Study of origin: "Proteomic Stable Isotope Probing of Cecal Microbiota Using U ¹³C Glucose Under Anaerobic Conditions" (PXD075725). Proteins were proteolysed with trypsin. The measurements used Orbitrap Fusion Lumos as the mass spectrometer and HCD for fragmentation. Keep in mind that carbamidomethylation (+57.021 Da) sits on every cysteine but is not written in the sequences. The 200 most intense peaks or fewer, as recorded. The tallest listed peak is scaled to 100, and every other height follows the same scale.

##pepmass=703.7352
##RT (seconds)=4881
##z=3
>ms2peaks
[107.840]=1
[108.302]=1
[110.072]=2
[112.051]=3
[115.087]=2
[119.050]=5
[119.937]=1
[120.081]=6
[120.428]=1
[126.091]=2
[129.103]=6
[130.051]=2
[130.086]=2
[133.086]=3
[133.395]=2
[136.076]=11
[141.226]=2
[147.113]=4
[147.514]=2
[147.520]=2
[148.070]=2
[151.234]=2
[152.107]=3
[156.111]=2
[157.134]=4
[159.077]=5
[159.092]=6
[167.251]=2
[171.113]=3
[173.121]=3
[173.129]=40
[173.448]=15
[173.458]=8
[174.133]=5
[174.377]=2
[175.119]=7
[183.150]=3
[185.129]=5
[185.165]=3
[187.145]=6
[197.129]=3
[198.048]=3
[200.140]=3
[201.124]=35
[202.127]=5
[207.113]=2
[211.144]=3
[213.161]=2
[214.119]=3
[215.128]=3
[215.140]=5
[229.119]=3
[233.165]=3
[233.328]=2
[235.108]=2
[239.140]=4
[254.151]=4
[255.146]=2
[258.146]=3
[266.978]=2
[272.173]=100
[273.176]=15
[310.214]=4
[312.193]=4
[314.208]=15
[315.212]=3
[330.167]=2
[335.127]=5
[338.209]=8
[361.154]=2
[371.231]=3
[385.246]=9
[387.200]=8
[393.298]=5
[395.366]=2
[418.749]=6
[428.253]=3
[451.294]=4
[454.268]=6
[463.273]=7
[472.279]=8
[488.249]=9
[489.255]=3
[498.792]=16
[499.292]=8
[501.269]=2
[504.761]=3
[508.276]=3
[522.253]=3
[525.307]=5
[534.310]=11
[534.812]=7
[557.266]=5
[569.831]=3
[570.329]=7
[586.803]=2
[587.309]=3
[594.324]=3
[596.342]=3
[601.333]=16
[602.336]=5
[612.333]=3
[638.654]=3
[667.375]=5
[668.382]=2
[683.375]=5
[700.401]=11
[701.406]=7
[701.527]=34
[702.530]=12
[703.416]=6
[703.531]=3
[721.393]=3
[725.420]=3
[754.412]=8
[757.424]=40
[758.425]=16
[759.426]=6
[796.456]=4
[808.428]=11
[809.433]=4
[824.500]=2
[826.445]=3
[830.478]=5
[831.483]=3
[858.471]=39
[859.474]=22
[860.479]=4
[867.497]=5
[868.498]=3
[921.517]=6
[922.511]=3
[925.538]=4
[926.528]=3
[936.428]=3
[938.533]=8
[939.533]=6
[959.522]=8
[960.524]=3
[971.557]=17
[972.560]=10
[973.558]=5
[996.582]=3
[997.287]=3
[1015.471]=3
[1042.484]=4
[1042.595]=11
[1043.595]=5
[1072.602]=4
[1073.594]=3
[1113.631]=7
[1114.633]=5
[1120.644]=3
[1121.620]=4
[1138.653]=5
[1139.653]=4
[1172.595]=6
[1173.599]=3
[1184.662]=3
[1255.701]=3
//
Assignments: int LA-CO (157.134); int AS (159.077); a2 (173.129); a2 iso1 (174.133); y1 (175.119); int PL-CO (183.150); int LA (185.129); int VL-CO (185.165); int LT-CO (187.145); int LT-H2O (197.129); b2 (201.124); b2 iso1 (202.127); int PL (211.144); int VL (213.161); int AAA (214.119); int LT (215.140); y2-NH3 (255.146); int TGV (258.146); y2 (272.173); y2 iso1 (273.176); int PLT (312.193); b3 (314.208); b3 iso1 (315.212); int ITD (330.167); int VLAS (371.231); b4 (385.246); y3 (387.200); b5-H2O (454.268); b5 (472.279); y4 (488.249); y4 iso1 (489.255); int PLTAAA (525.307); y5 (601.333); y5 iso1 (602.336); y6-NH3 (683.375); y6 (700.401); y6 iso1 (701.406); y7 (757.424); y7 iso1 (758.425); y7 iso2 (759.426); y8 (858.471); y8 iso1 (859.474); y8 iso2 (860.479); b10 (925.538); y9 (971.557); y9 iso1 (972.560); y9 iso2 (973.558); b11 (996.582); y10 (1042.595); y10 iso1 (1043.595); y11 (1113.631); y11 iso1 (1114.633); b13-H2O (1120.644); b13 (1138.653); b13 iso1 (1139.653); y12 (1184.662); y13 (1255.701)
Match: TVLASPLTAAAAAITGVITDPR
Estimated confidence: very high, 99%
PTMs: none | Molecular formula: C93H161N25O30 | Bonds covered: 17 of 21 | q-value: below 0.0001 | Measured neutral mass: 2108.184 Da